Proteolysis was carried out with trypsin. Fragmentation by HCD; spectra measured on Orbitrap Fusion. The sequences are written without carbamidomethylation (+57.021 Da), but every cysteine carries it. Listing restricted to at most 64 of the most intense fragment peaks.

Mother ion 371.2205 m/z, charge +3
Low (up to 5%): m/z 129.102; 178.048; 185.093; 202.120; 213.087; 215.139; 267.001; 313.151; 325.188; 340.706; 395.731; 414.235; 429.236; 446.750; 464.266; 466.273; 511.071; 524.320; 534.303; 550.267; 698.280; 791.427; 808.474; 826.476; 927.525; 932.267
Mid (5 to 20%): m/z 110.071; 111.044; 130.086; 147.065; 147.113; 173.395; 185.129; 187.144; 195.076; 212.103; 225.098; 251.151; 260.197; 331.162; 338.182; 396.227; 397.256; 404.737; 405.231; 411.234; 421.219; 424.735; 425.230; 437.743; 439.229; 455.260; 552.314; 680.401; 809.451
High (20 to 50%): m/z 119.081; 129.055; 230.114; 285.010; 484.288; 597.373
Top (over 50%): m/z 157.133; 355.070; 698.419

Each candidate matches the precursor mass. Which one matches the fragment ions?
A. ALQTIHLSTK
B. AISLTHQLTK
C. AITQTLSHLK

C: AITQTLSHLK.

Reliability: confident
Marked peaks:
110.071	imm. H
129.102	y1-H2O
130.086	y1-NH3
147.113	y1
157.133	a2
185.129	b2
187.144	IT-CO internal
202.120	TQ-CO internal
212.103	TQ-H2O internal
215.139	IT internal
225.098	SH internal
230.114	TQ internal
251.151	HL internal
260.197	y2
313.151	TQT-H2O internal
331.162	TQT internal
338.182	LSH internal
340.706	y6-H2O^2
396.227	b4-H2O
397.256	y3
404.737	y7-H2O^2
405.231	y7-NH3^2
414.235	b4
439.229	TLSH internal
455.260	y8-H2O^2
464.266	y8^2
466.273	y4-H2O
484.288	y4
597.373	y5
698.419	y6
808.474	y7-H2O
809.451	y7-NH3
826.476	y7
927.525	y8